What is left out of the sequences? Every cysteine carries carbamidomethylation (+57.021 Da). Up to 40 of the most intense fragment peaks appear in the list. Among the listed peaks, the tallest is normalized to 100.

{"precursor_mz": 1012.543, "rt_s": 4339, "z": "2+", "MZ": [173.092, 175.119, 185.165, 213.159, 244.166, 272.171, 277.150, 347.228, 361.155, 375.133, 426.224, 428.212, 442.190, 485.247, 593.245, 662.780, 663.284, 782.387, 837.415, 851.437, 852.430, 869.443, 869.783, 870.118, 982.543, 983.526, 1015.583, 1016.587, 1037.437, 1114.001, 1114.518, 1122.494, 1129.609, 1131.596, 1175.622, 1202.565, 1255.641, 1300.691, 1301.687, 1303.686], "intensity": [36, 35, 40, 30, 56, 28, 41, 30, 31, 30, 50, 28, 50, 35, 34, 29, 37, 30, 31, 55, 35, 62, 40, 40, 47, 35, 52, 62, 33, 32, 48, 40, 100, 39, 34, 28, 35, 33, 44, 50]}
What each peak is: [(361.155, "b3")]
Likeliest peptide: NVM[Oxidation]LENFTLLASLGLASSK (confidence 0.45); alternatively DCLPPSLRASDASIRLPR (confidence 0.15)
More than one sequence is compatible with the scan.
Measured neutral mass: 2023.071 Da

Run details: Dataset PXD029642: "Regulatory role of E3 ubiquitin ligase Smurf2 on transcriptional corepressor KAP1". The analysed material came from Homo sapiens. Proteins were cut into peptides with trypsin. The spectra come from Q Exactive, and fragmentation was by HCD.